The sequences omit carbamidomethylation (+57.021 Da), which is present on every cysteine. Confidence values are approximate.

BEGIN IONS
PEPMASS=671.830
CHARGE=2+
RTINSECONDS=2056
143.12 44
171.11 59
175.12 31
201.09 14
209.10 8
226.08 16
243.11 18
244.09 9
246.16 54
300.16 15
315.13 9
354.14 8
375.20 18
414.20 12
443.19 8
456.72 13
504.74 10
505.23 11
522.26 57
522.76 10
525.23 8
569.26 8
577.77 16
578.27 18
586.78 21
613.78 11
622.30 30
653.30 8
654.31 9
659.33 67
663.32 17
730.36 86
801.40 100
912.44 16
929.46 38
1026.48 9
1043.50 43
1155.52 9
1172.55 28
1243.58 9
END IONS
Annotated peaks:
143.12	a2
171.11	b2
175.12	y1
201.09	internal AE
209.10	internal AH
226.08	internal EN-H2O
243.11	internal NQ
244.09	internal EN
246.16	y2
300.16	b3
315.13	internal AEN
375.20	y3
414.20	b4
443.19	internal AENQ
456.72	y8-NH3++
522.26	y4
525.23	b5-NH3
577.77	y10-H2O++
578.27	y10-NH3++
586.78	y10++
613.78	y11-NH3++
622.30	y11++
659.33	y5
663.32	prec-NH3++
730.36	y6
801.40	y7
912.44	y8-NH3
929.46	y8
1026.48	y9-NH3
1043.50	y9
1155.52	y10-NH3
1172.55	y10
1243.58	y11
Peptide matches:
* VAENQAAHFEAR | 99%
Calculated monoisotopic mass: 1341.6426 Da | Backbone bonds with an ion: 11 of 11 | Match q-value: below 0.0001 | From protein: KETTIN (Bmkettin, Q8T103) | Protein positions: 1723-1734 | Species: Bombyx mori | Neutral mass: 1341.645 Da | Order not shown by the fragments: none

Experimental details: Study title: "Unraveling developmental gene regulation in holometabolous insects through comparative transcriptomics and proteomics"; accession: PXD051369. This one is from Bombyx mori. Cryo-milled whole animals lysed in LDS/DTT, short NuPAGE gel run, in-gel trypsin digestion, C18 StageTips; 50 cm C18 nanoLC, Orbitrap Exploris 480, positive mode, top-20 DDA; MaxQuant LFQ. Sample conditions: material: whole animal; time: pupa, day 3 post-pupation; stage: pupa. The peptides come from proteins digested with trypsin. Setup: Orbitrap Exploris 480, HCD.